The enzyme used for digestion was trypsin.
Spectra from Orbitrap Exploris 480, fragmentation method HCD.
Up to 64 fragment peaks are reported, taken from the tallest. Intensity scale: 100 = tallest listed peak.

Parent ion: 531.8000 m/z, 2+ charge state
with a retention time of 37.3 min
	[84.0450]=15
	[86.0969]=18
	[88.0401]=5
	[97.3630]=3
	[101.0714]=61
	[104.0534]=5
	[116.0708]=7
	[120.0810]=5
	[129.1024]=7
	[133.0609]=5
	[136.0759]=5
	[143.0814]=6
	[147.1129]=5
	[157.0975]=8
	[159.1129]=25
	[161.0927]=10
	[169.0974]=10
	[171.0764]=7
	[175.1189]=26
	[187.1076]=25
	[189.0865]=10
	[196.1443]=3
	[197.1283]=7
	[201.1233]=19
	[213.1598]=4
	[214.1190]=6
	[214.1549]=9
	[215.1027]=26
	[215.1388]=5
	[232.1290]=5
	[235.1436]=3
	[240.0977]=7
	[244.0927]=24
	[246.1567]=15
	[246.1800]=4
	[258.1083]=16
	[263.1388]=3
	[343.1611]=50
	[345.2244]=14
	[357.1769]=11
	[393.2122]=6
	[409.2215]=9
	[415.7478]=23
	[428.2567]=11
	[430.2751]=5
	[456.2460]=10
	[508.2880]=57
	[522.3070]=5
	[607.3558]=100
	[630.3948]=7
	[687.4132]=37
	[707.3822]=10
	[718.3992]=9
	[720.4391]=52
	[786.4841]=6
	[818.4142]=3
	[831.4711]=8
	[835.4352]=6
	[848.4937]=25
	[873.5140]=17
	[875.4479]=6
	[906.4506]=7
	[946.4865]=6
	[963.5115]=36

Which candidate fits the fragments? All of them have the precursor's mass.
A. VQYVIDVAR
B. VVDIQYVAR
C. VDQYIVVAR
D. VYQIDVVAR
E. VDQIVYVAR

Choose E, VDQIVYVAR.

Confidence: 99%
Marked peaks:
imm Q-NH3: 84.05
imm L/I: 86.10
imm D: 88.04
imm Q: 101.07
imm Y: 136.08
y1: 175.12
a2: 187.11
int. IV: 213.16
b2: 215.10
int. VY-CO: 235.14
int. DQ: 244.09
y2: 246.16
int. VY: 263.14
b3: 343.16
y3: 345.22
int. DQI: 357.18
b4: 456.25
y4: 508.29
y5: 607.36
y6: 720.44
y7-NH3: 831.47
y7: 848.49